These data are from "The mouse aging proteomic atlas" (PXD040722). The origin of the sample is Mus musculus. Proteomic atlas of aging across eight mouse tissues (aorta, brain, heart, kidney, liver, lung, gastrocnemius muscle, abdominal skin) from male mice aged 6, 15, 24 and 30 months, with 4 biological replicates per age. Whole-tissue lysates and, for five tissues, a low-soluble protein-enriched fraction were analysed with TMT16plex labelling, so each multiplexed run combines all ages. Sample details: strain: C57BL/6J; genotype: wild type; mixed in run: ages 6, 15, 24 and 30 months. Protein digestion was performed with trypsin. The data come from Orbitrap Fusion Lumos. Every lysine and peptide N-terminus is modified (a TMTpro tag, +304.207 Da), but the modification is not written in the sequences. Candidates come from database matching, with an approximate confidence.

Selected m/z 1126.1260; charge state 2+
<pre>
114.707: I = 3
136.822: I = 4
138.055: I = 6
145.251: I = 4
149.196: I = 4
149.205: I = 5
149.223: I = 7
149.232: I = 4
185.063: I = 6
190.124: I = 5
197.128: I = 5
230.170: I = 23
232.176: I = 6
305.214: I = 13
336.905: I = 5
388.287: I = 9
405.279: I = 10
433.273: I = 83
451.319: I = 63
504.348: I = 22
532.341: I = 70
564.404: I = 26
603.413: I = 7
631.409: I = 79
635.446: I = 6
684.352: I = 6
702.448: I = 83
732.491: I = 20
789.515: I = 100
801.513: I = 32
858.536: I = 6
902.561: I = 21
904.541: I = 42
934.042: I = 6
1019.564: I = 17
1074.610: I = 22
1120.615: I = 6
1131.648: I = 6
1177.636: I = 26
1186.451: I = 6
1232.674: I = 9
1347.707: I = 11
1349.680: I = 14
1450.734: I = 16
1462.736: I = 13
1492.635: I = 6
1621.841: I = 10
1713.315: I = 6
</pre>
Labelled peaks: 451.319 = y1 +K; 564.404 = y2 +L; 635.446 = y3 +A; 732.491 = y4 +P; 789.515 = y5 +G; 904.541 = y6 +D; 1019.564 = y7 +N[Deamidated]; 1120.615 = y8 +T; 1177.636 = y9 +G; 1349.680 = y11 +GD; 1450.734 = y12 +T; 433.273 = b1 +Q; 532.341 = b2 +V; 631.409 = b3 +V; 702.448 = b4 +A; 801.513 = b5 +V; 902.561 = b6 +T; 1074.610 = b8 +GD; 1232.674 = b10 +GT; 1347.707 = b11 +N[Deamidated]; 1462.736 = b12 +D; 405.279 = a1; 504.348 = a2; 603.413 = a3; 305.214 = cleaved tag
Candidate: QVVAVTGDGTN[Deamidated]DGPALK
Match confidence: 99%
Elemental formula: C85[13C]14H165N21[15N]4O33
Precursor error: +1.0 ppm
Measured neutral mass: 2250.237 Da
Stretches of unproven order: G7-D8